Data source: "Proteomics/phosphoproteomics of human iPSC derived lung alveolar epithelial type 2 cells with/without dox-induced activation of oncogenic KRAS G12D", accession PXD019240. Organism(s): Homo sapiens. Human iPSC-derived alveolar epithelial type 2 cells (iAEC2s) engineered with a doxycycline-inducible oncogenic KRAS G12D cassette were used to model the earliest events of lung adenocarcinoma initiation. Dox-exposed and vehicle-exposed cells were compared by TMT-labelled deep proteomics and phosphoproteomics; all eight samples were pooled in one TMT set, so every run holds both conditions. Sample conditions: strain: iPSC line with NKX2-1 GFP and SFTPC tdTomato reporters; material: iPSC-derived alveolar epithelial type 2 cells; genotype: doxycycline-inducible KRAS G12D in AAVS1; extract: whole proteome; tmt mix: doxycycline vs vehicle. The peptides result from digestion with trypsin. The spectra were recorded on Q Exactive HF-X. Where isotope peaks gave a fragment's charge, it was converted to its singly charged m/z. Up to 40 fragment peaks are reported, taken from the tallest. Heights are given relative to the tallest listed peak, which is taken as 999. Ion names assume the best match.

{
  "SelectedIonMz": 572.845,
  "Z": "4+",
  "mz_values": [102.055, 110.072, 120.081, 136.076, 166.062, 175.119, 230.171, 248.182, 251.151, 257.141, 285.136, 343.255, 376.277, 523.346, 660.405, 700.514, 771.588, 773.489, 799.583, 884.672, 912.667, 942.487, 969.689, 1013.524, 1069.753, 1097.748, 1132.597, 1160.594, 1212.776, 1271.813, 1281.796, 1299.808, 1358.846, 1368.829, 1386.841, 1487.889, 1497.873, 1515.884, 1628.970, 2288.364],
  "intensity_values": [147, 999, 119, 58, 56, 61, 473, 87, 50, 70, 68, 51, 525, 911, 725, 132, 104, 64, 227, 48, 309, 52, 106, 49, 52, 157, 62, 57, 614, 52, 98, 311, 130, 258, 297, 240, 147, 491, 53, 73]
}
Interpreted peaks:
* 376.277 = y1 +K[+229.1629]
* 523.346 = y2 +F
* 660.405 = y3 +H
* 773.489 = y4 +I
* 343.255 = b1 +[+229.1629]-L
* 700.514 = b2 +K[+229.1629]
* 799.583 = b3 +V
* 912.667 = b4 +I
* 969.689 = b5 +G
* 1097.748 = b6 +Q
* 1212.776 = b7 +D
* 1299.808 = b8 +S
* 1386.841 = b9 +S
* 1515.884 = b10 +E
* 1628.970 = b11 +I
* 1281.796 = b8-H2O
* 1368.829 = b9-H2O
* 1497.873 = b10-H2O
* 771.588 = a3
* 884.672 = a4
* 1069.753 = a6
* 1271.813 = a8
* 1358.846 = a9
* 1487.889 = a10
* 2288.364 = precursor
* 251.151 = internal IH
* 257.141 = internal HF-CO
* 285.136 = internal HF
* 102.055 = imm(E)
* 110.072 = imm(H)
* 120.081 = imm(F)
* 230.171 = whole tag
Proposed sequence: [+229.1629]-LK[+229.1629]VIGQDSSEIHFK[+229.1629] [99%]
PTMs: a TMT 6/10/11-plex tag on the N-terminus, a TMT 6/10/11-plex tag on K2 and a TMT 6/10/11-plex tag on K14 | Chemical formula: C96[13C]12H177N22[15N]3O28 | Theoretical neutral mass: 2287.3509 Da | Cleavages seen: 13 of 13 | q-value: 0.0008 | Source protein: Small ubiquitin-related modifier 1 (SUMO1, P63165) | Species: Homo sapiens | Observed mass: 2287.351 Da | Order taken from the database: none